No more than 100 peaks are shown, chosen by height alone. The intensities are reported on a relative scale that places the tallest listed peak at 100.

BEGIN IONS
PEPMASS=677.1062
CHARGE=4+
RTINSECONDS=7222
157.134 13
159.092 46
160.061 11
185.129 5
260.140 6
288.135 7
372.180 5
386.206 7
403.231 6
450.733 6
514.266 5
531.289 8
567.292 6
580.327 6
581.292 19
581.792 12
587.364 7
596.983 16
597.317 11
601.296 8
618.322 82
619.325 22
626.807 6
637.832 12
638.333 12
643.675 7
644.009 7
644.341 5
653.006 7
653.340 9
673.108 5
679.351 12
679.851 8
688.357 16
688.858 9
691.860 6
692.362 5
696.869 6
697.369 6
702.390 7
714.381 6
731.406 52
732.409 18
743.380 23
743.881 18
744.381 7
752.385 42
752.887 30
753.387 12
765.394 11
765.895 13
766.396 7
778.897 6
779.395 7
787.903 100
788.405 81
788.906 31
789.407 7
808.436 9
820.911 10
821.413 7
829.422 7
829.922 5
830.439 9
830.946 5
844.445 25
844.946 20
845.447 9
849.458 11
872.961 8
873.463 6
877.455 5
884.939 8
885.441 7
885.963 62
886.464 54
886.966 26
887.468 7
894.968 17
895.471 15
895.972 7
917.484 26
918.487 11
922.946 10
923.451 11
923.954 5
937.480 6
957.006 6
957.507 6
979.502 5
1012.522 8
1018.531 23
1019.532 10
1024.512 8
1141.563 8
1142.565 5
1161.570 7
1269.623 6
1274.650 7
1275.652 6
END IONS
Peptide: RYIFIDESHITQALTWLSQQQK
How sure: 99%
Formula: C123H189N33O36
Mass error: -0.6 ppm
Intensity explained: 80%
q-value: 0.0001
From protein: Alpha-2-macroglobulin-P (A2m, Q6GQT1)
Protein positions: 1054-1075
Species: Mus musculus
Neutral mass: 2704.396 Da
Identified fragments:
  157.13 AL-CO internal
  159.09 W immonium
  185.13 AL internal
  260.14 TW-CO internal
  288.14 TW internal
  386.21 y3-NH3
  403.23 y3
  450.73 y7-NH3²⁺
  514.27 y4-NH3
  531.29 y4
  580.33 b4
  581.29 b9²⁺
  581.79 b9²⁺+i
  596.98 b15³⁺
  597.32 y20⁴⁺
  601.30 y5-NH3
  618.32 y5
  619.33 y5+i
  637.83 b10²⁺
  638.33 b10²⁺+i
  679.35 b11-H2O²⁺
  679.85 b11-H2O²⁺+i
  688.36 b11²⁺
  688.86 b11²⁺+i
  714.38 y6-NH3
  731.41 y6
  732.41 y6+i
  743.38 b12-H2O²⁺
  743.88 b12-H2O²⁺+i
  744.38 b12-H2O²⁺+2i
  752.39 b12²⁺
  752.89 b12²⁺+i
  753.39 b12²⁺+2i
  778.90 b13-H2O²⁺
  779.40 b13-NH3²⁺
  787.90 b13²⁺
  788.41 b13²⁺+i
  788.91 b13²⁺+2i
  789.41 b13²⁺+3i
  808.44 b6
  844.45 b14²⁺
  844.95 b14²⁺+i
  845.45 b14²⁺+2i
  885.96 b15-H2O²⁺
  886.46 b15-H2O²⁺+i
  886.97 b15-H2O²⁺+2i
  887.47 b15-H2O²⁺+3i
  894.97 b15²⁺
  895.47 b15²⁺+i
  895.97 b15²⁺+2i
  917.48 y7
  918.49 y7+i
  937.48 b7
  979.50 b16-NH3²⁺
  1018.53 y8
  1019.53 y8+i
  1024.51 b8
  1161.57 b9
  1274.65 b10
  1275.65 b10+i

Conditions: Origin (species): Mus musculus. The sample: material: placental extracellular vesicles; time: embryonic day 10.5; extract: size exclusion chromatography EVs, gel band. Peptides were produced with trypsin as the protease. Acquired on Orbitrap Fusion.